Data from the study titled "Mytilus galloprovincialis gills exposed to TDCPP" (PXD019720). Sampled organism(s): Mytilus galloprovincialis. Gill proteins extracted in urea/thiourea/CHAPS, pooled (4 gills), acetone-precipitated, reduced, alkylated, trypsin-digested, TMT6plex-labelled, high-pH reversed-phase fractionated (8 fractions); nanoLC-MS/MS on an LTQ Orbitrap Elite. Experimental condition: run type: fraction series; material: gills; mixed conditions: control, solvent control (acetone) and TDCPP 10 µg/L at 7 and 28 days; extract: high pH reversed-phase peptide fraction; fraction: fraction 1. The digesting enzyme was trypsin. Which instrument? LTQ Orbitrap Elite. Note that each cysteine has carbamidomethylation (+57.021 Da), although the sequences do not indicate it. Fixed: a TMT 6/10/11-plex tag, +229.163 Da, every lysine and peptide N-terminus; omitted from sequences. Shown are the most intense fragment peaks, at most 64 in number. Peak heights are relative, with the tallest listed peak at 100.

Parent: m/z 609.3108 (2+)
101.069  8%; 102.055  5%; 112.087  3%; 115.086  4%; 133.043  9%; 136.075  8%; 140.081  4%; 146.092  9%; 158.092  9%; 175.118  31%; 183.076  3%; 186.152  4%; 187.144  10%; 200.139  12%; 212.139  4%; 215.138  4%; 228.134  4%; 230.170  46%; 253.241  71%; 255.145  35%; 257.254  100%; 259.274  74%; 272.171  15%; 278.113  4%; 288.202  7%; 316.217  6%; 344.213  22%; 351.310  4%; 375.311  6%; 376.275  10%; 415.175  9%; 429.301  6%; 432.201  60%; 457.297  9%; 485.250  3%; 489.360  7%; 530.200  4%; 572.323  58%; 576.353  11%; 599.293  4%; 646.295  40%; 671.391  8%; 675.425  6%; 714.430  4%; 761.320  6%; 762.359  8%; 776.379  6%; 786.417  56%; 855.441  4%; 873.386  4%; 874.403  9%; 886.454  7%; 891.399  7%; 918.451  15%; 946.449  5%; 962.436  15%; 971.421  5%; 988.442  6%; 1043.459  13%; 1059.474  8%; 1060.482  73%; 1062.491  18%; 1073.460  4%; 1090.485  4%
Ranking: {"NLDVDCPR": 0.99}
Theoretical neutral mass: 1216.6073 Da; Precursor mass error: -0.2 ppm; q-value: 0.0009; From protein: glutamine--fructose-6-phosphate transaminase (isomerizing) (MGAL_10B021185, A0A8B6EZL0)
Peaks accounted for: 112.087 imm(R-NH3), 133.043 imm(C(cam)), 158.092 y1-NH3, 175.118 y1, 230.170 tag ion, 255.145 y2-NH3, 272.171 y2, 316.217 a1, 344.213 b1, 415.175 y3-NH3, 429.301 a2, 432.201 y3, 457.297 b2, 530.200 y4-NH3, 572.323 b3, 646.295 y5, 671.391 b4, 761.320 y6, 786.417 b5, 874.403 y7, 918.451 a6, 946.449 b6